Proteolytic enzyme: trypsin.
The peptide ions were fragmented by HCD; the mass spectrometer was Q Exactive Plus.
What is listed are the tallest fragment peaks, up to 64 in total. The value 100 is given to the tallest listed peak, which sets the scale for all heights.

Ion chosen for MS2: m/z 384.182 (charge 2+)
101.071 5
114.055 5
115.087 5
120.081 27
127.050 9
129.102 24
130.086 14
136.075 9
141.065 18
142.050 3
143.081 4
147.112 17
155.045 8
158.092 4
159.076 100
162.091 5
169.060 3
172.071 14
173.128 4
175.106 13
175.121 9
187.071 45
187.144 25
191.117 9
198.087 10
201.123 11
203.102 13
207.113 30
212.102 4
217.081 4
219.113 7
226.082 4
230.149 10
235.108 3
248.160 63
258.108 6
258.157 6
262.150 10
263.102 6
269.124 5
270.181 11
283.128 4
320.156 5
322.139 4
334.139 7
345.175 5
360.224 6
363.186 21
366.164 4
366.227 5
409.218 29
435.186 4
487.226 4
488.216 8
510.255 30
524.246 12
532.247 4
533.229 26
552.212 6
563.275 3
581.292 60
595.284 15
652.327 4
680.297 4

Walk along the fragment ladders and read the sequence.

Given a precursor m/z of 384.182 and a charge of 2+, the neutral mass equals 766.349 Da.

From a start of water plus a proton (19.018), the y ions read from the C-terminal end:
y1 147.112: +128.094 = K
y2 248.160: +101.048 = T
y3 363.186: +115.026 = D
y4 510.255: +147.069 = F
y5 581.292: +71.037 = A
y6 652.327: +71.035 = A
Step from the final y ion to the whole peptide (MH+): 115.03 = D

b ladder, starting at 1.007 for a proton, read from the N-terminus:
b(n) 187.071: +186.064 = a gap that may be W, or A + D, or E + G (this step gives no order)
b(n) 258.108: +71.037 = A

The matching peptide is DAAFDTK; 766.350 Da is its calculated mass.

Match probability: 0.99
Assigned peaks:
159.076  a2
248.160  y2
581.292  y5
187.071  b2
510.255  y4
120.081  imm(F)
129.102  y1-H2O
363.186  y3
147.112  y1
130.086  y1-NH3
230.149  y2-H2O
191.117  internal-AF-CO
334.139  internal-AFD
219.113  internal-AF
263.102  internal-FD
258.108  b3
115.087  internal-AA-CO
345.175  y3-H2O
435.186  internal-AFDT
217.081  internal-DT
652.327  y6
143.081  internal-AA
169.060  b2-H2O
563.275  y5-H2O
235.108  internal-FD-CO